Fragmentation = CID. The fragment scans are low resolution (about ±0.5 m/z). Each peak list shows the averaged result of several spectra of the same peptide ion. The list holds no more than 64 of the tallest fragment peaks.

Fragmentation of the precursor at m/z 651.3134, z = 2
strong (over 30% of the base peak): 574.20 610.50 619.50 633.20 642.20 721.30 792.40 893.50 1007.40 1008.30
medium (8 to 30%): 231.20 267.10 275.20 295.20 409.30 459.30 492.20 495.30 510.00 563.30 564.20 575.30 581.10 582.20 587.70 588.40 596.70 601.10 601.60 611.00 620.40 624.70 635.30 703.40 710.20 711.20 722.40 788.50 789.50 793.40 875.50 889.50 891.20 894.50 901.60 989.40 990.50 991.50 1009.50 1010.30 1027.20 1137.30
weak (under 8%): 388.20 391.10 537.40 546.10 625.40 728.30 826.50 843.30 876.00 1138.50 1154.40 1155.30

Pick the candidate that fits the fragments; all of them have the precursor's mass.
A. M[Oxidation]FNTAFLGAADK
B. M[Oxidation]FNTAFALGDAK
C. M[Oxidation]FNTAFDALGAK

C, that is, M[Oxidation]FNTAFDALGAK.

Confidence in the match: firm, 99%
Peak identities:
a2: 267.10
y3: 275.20
b2: 295.20
y4: 388.20
b3-H2O: 391.10
b3: 409.30
y5: 459.30
b4-H2O: 492.20
b4: 510.00
b5-H2O: 563.30
y6: 574.20
y6 13C: 575.30
b5: 581.10
b5 13C: 582.20
precursor-H2O++: 642.20
y7-H2O: 703.40
b6-H2O: 710.20
y7: 721.30
y7 13C: 722.40
b6: 728.30
y8: 792.40
y8 13C: 793.40
b7-NH3: 826.50
b7: 843.30
y9-H2O: 875.50
y9: 893.50
y9 13C: 894.50
y10-H2O: 989.40
y10: 1007.40
y10 13C: 1008.30
y11: 1154.40